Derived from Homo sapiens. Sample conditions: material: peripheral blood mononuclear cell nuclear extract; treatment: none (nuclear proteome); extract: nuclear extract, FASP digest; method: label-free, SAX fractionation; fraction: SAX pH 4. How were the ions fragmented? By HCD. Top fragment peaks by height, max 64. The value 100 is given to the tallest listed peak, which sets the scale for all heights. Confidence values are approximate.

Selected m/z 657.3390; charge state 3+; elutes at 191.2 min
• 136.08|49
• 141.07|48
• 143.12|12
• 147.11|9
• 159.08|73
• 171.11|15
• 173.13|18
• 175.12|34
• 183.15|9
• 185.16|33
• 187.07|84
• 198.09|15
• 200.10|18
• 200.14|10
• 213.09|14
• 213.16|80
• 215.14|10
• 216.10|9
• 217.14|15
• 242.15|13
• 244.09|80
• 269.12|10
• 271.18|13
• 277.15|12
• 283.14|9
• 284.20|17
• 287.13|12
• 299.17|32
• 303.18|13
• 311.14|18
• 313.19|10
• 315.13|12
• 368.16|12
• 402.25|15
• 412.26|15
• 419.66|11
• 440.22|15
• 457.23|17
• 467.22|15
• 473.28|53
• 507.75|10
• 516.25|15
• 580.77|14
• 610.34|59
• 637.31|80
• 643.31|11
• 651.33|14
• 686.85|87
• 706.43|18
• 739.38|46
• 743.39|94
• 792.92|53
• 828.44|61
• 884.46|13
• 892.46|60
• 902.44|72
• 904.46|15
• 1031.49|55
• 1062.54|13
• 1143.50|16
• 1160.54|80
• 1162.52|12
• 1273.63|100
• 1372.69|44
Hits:
  GEGAAVLVLEEYEHAVQR - very high
PTMs: none; Error: +2.4 ppm; Protein: 3-oxoacyl-[acyl-carrier-protein] synthase, mitochondrial (OXSM, Q9NWU1); Residues: 277-294; Taxon: Homo sapiens; Residues whose order the peaks leave open: G1-E2
Fragment annotation: 175.12 (y1+), 303.18 (y2+), 402.25 (y3+), 473.28 (y4+), 610.34 (y5+), 739.38 (y6+), 902.44 (y7+), 1031.49 (y8+), 516.25 (y8++), 1160.54 (y9+), 580.77 (y9++), 1273.63 (y10+), 637.31 (y10++), 1372.69 (y11+), 686.85 (y11++), 743.39 (y12++), 792.92 (y13++), 828.44 (y14++), 187.07 (b2+), 244.09 (b3+), 315.13 (b4+), 1143.50 (y9-NH3+), 368.16 (b5-H2O+), 467.22 (b6-H2O+), 159.08 (a2+), 216.10 (a3+), 287.13 (a4+), 651.33 (parent-H2O+++), 143.12 (AV-CO internal), 171.11 (AV internal), 185.16 (VL-CO internal), 200.10 (GAA internal), 213.16 (VL internal), 242.15 (AAV internal), 284.20 (AVL internal), 299.17 (AVQ internal), 136.08 (immonium Y)